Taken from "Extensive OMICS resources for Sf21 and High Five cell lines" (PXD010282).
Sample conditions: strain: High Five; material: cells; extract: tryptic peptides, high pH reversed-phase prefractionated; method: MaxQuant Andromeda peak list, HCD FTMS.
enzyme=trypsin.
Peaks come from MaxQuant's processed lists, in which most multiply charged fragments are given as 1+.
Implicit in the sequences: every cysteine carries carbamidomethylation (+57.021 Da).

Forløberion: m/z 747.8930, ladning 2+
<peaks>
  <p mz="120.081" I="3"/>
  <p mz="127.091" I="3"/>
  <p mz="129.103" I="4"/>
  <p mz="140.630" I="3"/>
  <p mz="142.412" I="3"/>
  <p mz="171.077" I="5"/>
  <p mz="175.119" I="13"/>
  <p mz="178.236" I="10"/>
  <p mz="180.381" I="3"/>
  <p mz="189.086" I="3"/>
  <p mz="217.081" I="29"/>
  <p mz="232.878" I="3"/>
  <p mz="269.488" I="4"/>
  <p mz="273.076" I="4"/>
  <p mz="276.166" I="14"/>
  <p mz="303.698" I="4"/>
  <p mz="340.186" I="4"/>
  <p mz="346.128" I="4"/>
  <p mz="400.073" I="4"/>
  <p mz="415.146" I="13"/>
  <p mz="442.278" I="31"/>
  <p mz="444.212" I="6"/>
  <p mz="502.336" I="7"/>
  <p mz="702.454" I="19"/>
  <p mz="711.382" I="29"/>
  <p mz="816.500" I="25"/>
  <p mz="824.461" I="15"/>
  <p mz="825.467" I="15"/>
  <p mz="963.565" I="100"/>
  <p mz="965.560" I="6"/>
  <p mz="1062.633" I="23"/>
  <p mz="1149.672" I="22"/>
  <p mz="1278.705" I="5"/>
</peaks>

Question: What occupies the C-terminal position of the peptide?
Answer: R, that is, arginine.

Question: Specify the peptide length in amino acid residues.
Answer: It contains 13 residues.

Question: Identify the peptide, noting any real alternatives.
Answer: {"TDESVFNSILITR": "very high, 99%"}

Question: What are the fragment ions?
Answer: 963.57: y8, 217.08: b2, 816.50: y7, 1062.63: y9, 1149.67: y10, 702.45: y6, 276.17: y2, 415.15: b4-H2O, 175.12: y1, 502.34: y4, 1278.71: y11, 346.13: b3, 189.09: a2, 120.08: immonium F

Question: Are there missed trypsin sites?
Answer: No, none.